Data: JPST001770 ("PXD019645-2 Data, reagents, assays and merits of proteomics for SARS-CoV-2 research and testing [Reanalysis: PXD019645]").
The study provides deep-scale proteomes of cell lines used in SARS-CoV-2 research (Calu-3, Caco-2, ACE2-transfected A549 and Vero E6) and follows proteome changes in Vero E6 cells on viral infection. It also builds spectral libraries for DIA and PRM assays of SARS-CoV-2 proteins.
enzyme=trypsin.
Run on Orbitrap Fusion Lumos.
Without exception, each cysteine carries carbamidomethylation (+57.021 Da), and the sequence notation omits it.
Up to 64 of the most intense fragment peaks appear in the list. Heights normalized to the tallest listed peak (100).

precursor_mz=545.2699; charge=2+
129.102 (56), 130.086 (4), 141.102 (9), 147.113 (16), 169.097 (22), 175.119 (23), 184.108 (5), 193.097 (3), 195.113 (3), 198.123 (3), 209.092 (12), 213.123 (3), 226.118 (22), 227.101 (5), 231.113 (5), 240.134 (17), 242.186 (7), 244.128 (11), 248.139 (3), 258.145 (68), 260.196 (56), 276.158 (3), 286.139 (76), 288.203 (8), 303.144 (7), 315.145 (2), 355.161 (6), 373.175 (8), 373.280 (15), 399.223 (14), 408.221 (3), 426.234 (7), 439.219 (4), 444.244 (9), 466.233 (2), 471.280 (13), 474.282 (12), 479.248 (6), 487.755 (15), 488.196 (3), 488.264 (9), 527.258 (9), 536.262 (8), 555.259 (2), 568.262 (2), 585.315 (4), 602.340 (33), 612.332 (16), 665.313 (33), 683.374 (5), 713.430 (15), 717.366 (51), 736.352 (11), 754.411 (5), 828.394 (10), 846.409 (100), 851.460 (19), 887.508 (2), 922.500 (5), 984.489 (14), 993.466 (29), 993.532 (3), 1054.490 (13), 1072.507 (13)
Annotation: y1 at 175.119 | y2 at 288.203 | y3 at 474.282 | y4 at 602.340 | y5 at 717.366 | y6 at 846.409 | y7++ at 487.755 | b2 at 244.128 | b3 at 373.175 | b4 at 488.196 | y4-NH3 at 585.315 | y6-H2O at 828.394 | b2-H2O at 226.118 | b2-NH3 at 227.101 | b3-H2O at 355.161 | precursor-H2O++ at 536.262
Possible sequences:
1. DKEDQWIR, 99%
Chemical formula: C47H72N14O16; Error: +0.2 ppm; Share of listed intensity explained: 33%; Bond coverage: 7 of 7; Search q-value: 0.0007; Precursor neutral mass: 1088.525 Da